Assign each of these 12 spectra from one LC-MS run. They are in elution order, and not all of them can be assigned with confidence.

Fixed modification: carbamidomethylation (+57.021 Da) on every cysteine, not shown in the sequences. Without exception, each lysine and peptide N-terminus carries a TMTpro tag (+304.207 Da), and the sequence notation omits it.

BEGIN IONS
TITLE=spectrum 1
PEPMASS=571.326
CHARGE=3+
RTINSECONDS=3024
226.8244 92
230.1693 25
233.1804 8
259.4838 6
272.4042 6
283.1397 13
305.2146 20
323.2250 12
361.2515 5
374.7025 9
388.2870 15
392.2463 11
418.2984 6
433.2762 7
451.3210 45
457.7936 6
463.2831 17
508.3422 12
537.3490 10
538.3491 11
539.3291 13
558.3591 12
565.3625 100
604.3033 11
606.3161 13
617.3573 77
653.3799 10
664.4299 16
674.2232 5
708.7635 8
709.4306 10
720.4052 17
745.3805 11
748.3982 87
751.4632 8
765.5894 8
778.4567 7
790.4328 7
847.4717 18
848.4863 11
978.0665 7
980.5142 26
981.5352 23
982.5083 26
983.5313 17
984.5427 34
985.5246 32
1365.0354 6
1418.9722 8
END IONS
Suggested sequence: SAPGMVNSVNK [secure]
Calculated monoisotopic mass: 1710.9584 Da; Explained intensity: 44%; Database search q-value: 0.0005; Observed mass: 1710.956 Da
Fragment ions:
305.2146 intact tag
392.2463 b1
451.3210 y1
463.2831 b2
565.3625 y2
617.3573 b4
664.4299 y3
720.4052 a5
748.3982 b5
751.4632 y4
847.4717 b6
848.4863 y5-NH3

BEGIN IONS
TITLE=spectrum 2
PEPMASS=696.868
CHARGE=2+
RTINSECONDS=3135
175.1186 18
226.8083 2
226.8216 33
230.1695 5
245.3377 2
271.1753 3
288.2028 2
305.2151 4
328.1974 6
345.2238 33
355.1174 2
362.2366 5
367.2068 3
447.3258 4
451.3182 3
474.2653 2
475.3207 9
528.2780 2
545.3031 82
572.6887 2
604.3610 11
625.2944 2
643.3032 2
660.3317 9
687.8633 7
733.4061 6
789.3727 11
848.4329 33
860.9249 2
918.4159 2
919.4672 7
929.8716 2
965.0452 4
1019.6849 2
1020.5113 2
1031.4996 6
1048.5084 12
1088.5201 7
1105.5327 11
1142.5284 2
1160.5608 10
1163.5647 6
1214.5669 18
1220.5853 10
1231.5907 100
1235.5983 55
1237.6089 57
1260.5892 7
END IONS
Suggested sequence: GLEEDAEGLR [secure]
Calculated monoisotopic mass: 1391.7217 Da; Explained intensity: 46%; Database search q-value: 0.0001; Observed mass: 1391.721 Da
Fragment ions:
175.1186 y1
271.1753 y2-NH3
288.2028 y2
305.2151 intact tag
328.1974 y3-NH3
345.2238 y3
362.2366 b1
447.3258 a2
474.2653 y4
475.3207 b2
528.2780 y5-NH3
545.3031 y5
604.3610 b3
643.3032 y6-NH3
660.3317 y6
687.8633 p-H2O++
733.4061 b4
789.3727 y7
848.4329 b5
918.4159 y8
919.4672 b6
1020.5113 a7
1031.4996 y9
1048.5084 b7
1105.5327 b8

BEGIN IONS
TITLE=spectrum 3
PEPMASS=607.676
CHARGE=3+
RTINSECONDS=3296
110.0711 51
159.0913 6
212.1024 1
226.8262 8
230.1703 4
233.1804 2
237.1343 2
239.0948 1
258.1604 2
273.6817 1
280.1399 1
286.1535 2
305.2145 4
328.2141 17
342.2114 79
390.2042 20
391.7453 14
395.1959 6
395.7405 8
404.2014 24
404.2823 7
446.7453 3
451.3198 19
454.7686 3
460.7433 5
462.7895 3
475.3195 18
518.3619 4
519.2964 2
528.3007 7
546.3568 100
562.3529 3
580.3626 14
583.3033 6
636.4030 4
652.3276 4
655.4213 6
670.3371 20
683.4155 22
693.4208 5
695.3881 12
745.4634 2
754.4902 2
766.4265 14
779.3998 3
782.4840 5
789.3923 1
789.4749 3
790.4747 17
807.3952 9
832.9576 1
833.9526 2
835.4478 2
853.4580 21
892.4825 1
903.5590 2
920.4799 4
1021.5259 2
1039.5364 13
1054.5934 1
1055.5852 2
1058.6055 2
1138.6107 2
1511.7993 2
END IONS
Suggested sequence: VAAHVWSADEK [secure]
Calculated monoisotopic mass: 1820.0078 Da; Explained intensity: 69%; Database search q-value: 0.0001; Observed mass: 1820.006 Da
Fragment ions:
110.0711 imm H
159.0913 imm W
237.1343 internal HV
258.1604 internal VW-CO
280.1399 internal AAH
286.1535 internal VW
305.2145 intact tag
342.2114 b4++
391.7453 b5++
404.2823 b1
451.3198 y1
475.3195 b2
518.3619 a3
519.2964 b7-H2O++
528.3007 b7++
546.3568 b3
562.3529 y2-H2O
580.3626 y2
655.4213 a4
683.4155 b4
695.3881 y3
754.4902 a5
766.4265 y4
782.4840 b5
835.4478 y5-H2O
853.4580 y5
1021.5259 y6-H2O
1039.5364 y6
1055.5852 b7
1138.6107 y7

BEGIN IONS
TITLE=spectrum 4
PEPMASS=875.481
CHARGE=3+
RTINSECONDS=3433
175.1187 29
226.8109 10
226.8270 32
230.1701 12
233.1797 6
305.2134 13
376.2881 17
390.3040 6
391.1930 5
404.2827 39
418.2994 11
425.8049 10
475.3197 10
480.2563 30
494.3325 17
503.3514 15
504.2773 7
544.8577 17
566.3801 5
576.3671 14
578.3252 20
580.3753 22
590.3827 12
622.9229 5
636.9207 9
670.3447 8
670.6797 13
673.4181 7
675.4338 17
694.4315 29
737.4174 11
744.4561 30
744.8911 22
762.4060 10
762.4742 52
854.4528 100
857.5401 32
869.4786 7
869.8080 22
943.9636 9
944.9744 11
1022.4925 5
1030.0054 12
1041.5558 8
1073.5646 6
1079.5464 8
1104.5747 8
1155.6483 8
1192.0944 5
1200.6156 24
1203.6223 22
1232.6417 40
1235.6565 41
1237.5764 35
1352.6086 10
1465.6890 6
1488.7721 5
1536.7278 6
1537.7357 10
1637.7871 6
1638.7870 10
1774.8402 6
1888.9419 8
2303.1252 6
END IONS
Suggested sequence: IKHTAIDGGTFQNEITDR [secure]
Calculated monoisotopic mass: 2623.4215 Da; Explained intensity: 28%; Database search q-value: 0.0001; Observed mass: 2623.421 Da
Fragment ions:
175.1187 y1
305.2134 intact tag
390.3040 a1
391.1930 y3
418.2994 b1
425.8049 b2++
494.3325 b3++
504.2773 y4
544.8577 b4++
580.3753 b5++
636.9207 b6++
694.4315 b7++
869.4786 p-H2O+++
869.8080 p-NH3+++
1022.4925 y8
1237.5764 y11
1352.6086 y12
1465.6890 y13
1536.7278 y14
1537.7357 y14 isotope
1637.7871 y15
1638.7870 y15 isotope
1774.8402 y16

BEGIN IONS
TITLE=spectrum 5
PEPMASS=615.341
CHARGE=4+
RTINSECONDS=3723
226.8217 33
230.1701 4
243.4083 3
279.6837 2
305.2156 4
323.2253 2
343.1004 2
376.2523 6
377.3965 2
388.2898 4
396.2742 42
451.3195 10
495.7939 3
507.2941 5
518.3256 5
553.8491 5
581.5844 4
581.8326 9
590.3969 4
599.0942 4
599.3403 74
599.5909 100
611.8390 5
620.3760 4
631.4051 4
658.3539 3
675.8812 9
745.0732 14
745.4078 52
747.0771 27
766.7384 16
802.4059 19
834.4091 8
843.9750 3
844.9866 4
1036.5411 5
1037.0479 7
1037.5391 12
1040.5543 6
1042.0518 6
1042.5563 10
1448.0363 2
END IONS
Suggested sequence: AMLANM(ox)RDELSDALKR [probable]
Calculated monoisotopic mass: 2457.3329 Da; Explained intensity: 51%; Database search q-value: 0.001; Observed mass: 2457.335 Da
Fragment ions:
305.2156 intact tag
376.2523 b1
396.2742 y4++
507.2941 b2
553.8491 y7++
590.3969 y2-NH3
599.3403 p-CH4SO++++
599.5909 p-CH4SO++++ isotope
620.3760 b3
675.8812 y9++
834.4091 b12++
1042.0518 y15++
1042.5563 y15++ isotope

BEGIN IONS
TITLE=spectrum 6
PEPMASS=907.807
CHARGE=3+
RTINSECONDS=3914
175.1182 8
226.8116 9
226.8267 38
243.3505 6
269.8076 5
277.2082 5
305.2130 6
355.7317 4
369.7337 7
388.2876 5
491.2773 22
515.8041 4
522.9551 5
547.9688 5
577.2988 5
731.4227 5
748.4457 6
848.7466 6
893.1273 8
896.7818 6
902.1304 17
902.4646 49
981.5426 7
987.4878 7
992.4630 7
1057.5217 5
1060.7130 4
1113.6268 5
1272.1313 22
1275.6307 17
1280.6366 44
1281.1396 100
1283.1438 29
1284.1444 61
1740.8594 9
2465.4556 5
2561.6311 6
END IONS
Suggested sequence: TWRPNVAYFEGDNEMKR [probable]
Calculated monoisotopic mass: 2720.3990 Da; Explained intensity: 28%; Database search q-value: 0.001; Observed mass: 2720.399 Da
Fragment ions:
175.1182 y1
305.2130 intact tag
369.7337 y3++
491.2773 y5++
577.2988 y7++
731.4227 b3-NH3
748.4457 b3
902.1304 p-NH3+++
902.4646 p-NH3+++ isotope
981.5426 y5
987.4878 y14++
992.4630 b14++
1740.8594 b12

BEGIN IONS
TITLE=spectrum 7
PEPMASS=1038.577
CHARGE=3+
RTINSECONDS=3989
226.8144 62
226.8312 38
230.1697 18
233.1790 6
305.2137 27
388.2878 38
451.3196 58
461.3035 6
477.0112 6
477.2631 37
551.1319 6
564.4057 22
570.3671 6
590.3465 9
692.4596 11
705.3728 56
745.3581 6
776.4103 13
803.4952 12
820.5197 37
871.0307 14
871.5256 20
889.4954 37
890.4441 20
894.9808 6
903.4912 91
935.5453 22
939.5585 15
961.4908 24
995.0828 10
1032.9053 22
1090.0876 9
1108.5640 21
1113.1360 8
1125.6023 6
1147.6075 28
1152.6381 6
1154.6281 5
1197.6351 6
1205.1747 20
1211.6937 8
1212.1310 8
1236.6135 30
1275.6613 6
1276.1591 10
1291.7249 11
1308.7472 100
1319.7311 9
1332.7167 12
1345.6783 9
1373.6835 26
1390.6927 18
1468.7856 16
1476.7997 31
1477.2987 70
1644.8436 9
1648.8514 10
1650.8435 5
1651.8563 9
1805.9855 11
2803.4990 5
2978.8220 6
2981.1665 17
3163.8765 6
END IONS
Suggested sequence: GDIDANAFQHKPYLDQQLK [favoured]; GDIDANAFQHKPYLDQQIK [outside chance]
I/L variants: identical fragment masses.
Observed mass: 3112.709 Da
Fragment ions, assuming the first:
305.2137 intact tag
451.3196 y1
477.2631 b2
564.4057 y2
570.3671 internal HK
590.3465 b3
692.4596 y3
705.3728 b4
776.4103 b5
803.4952 y4-NH3
820.5197 y4
871.0307 y9++
871.5256 y9++ isotope
890.4441 b6
894.9808 b11-NH3++
903.4912 b11++
935.5453 y5
939.5585 y10++
961.4908 b7
995.0828 y11-NH3++
1032.9053 p-NH3+++
1090.0876 b14++
1108.5640 b8
1147.6075 b15++
1205.1747 y15++
1211.6937 y7
1236.6135 b9
1275.6613 b17++
1276.1591 b17++ isotope
1291.7249 y8-NH3
1308.7472 y8
1345.6783 a10
1373.6835 b10
1805.9855 b11

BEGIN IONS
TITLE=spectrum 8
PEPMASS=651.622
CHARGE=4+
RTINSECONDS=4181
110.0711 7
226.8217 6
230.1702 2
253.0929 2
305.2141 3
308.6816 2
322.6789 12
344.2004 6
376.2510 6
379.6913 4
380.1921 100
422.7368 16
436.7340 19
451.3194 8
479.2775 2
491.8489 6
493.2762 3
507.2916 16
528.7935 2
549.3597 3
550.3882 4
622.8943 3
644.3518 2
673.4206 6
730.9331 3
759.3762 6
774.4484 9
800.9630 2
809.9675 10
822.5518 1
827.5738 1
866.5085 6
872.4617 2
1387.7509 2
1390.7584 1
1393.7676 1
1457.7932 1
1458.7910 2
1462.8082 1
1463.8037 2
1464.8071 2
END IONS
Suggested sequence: AMHDIIASDTFDKVK [secure]
Calculated monoisotopic mass: 2602.4610 Da; Explained intensity: 82%; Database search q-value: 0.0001; Observed mass: 2602.459 Da
Fragment ions:
110.0711 imm H
253.0929 internal HD
305.2141 intact tag
322.6789 b3++
376.2510 b1
380.1921 b4++
436.7340 b5++
451.3194 y1
491.8489 y3++
493.2762 b6++
507.2916 b2
528.7935 b7++
549.3597 y4++
550.3882 y2
622.8943 y5++
644.3518 b3
673.4206 y6++
730.9331 y7++
759.3762 b4
774.4484 y8++
800.9630 y9-H2O++
809.9675 y9++
866.5085 y10++
872.4617 b5

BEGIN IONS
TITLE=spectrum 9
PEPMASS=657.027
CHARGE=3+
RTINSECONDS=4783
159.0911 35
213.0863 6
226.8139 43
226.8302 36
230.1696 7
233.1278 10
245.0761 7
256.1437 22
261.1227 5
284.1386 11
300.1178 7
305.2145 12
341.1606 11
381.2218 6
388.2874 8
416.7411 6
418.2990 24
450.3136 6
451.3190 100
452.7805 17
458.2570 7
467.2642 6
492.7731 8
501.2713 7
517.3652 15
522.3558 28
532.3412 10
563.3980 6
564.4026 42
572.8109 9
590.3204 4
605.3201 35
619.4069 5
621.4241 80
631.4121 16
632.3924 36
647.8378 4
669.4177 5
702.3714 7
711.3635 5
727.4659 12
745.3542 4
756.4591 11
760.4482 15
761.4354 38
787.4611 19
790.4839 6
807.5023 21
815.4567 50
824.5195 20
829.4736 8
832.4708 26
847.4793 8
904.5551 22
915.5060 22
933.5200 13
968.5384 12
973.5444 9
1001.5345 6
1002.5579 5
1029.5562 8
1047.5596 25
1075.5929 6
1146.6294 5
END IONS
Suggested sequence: DAGGPLWPDSFAK [secure]
Calculated monoisotopic mass: 1968.0602 Da; Explained intensity: 31%; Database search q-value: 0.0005; Observed mass: 1968.059 Da
Fragment ions:
159.0911 imm W
300.1178 internal PDS
305.2145 intact tag
451.3190 y1
522.3558 y2
605.3201 b4
669.4177 y3
702.3714 b5
756.4591 y4
787.4611 a6
815.4567 b6
968.5384 y6
973.5444 a7
1001.5345 b7
Looks chimeric with: IGGVESLDAPYLK/3 at m/z 657.39, with b3 532.3412, y2 564.4026, b4 631.4121, y3 727.4659, b5 760.4482, y4 824.5195, b6 847.4793, b8 1075.5929, b9 1146.6294

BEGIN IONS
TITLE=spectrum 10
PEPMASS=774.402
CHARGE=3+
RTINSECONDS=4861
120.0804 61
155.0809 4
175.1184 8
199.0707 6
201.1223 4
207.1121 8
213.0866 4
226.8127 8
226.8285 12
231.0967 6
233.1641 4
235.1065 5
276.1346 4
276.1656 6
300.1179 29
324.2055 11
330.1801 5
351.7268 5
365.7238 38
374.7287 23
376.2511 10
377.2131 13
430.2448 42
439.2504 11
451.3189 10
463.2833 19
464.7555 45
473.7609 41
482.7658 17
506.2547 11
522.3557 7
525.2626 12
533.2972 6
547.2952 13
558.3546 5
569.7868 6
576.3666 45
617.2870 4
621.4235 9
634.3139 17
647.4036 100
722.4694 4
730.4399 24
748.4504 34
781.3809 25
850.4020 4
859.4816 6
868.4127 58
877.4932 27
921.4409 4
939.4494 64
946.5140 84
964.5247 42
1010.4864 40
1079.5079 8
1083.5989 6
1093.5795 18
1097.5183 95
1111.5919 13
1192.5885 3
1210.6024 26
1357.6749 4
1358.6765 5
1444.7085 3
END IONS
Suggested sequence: ASLATESFISAASFQETTR [secure]
Calculated monoisotopic mass: 2320.1871 Da; Explained intensity: 72%; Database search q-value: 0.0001; Observed mass: 2320.184 Da
Fragment ions:
120.0804 imm F
175.1184 y1
201.1223 internal SL
207.1121 internal SF-CO
213.0866 internal TE-H2O
231.0967 internal TE
235.1065 internal SF
276.1346 internal FQ
276.1656 y2
376.2511 b1
377.2131 y3
463.2833 b2
506.2547 y4
558.3546 b3-H2O
576.3666 b3
617.2870 y5-NH3
634.3139 y5
647.4036 b4
730.4399 b5-H2O
748.4504 b5
781.3809 y6
850.4020 y7-H2O
859.4816 b6-H2O
868.4127 y7
877.4932 b6
921.4409 y8-H2O
939.4494 y8
946.5140 b7-H2O
964.5247 b7
1010.4864 y9
1079.5079 y10-H2O
1083.5989 a8
1093.5795 b8-H2O
1097.5183 y10
1111.5919 b8
1192.5885 y11-H2O
1210.6024 y11
1357.6749 y12
1358.6765 y12 isotope
1444.7085 y13

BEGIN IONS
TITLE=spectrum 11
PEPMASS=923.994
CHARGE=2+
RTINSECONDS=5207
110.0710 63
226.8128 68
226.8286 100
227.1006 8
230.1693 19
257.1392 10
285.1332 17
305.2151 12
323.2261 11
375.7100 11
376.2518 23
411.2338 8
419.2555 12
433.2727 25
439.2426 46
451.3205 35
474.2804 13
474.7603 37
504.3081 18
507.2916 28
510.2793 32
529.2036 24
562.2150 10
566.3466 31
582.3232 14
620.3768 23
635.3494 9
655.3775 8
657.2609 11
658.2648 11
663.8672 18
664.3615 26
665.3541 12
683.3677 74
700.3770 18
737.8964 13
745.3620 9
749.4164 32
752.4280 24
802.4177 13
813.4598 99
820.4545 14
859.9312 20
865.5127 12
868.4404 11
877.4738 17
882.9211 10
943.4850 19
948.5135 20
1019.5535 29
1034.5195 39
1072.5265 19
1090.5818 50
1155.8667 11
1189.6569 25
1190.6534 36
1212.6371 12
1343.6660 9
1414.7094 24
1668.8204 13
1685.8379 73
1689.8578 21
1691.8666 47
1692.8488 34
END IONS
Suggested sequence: QAMGLNDLPEWLR [secure]
Calculated monoisotopic mass: 1845.9732 Da; Explained intensity: 17%; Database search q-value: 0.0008; Observed mass: 1845.973 Da
Fragment ions:
305.2151 intact tag
433.2727 b1
474.2804 y3
504.3081 b2
635.3494 b3
700.3770 y5
813.4598 y6
1034.5195 b7
1212.6371 y10
1343.6660 y11
1414.7094 y12

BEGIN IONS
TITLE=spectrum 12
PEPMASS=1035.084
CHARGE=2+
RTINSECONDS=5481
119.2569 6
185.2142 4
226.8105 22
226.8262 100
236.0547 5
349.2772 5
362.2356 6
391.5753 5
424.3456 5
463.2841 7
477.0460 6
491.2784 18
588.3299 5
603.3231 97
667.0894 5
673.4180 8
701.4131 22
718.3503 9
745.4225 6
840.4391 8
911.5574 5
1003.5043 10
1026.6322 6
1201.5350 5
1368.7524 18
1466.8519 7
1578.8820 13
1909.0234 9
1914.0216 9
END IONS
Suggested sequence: GEPIPLVLLDDPSPFR [probable]
Calculated monoisotopic mass: 2068.1529 Da; Explained intensity: 50%; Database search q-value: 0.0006; Observed mass: 2068.153 Da
Fragment ions:
362.2356 b1
463.2841 a2
491.2784 b2
588.3299 b3
603.3231 y5
673.4180 a4
701.4131 b4
718.3503 y6
911.5574 b6
1368.7524 y12
1466.8519 b11
1578.8820 y14

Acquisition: Digestion: trypsin. Measured on Orbitrap Fusion Lumos.